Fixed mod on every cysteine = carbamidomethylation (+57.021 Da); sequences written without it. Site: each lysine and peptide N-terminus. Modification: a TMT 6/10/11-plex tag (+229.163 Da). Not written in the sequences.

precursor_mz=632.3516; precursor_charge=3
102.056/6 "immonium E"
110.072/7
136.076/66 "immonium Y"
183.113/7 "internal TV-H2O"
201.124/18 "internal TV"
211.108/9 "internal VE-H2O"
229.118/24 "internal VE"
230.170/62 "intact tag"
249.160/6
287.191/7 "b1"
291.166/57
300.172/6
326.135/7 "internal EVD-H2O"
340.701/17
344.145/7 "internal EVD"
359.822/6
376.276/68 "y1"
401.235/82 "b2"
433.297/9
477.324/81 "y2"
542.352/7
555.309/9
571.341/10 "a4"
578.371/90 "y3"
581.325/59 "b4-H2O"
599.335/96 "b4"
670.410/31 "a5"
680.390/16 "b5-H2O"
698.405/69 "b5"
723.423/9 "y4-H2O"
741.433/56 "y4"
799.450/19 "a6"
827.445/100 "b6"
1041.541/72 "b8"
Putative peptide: GNPTVEVDLYTTK
Posterior probability: 99%
Close rivals: none
Mods: only the fixed ones; Calculated mass: 1894.0453 Da; Mass error: -6.5 ppm; Bond coverage: 10 of 12; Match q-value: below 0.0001

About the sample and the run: This sample is of Danio rerio origin. Experimental condition: material: testis; time: 21 days exposure. Proteolysis: trypsin. Acquired on Q Exactive.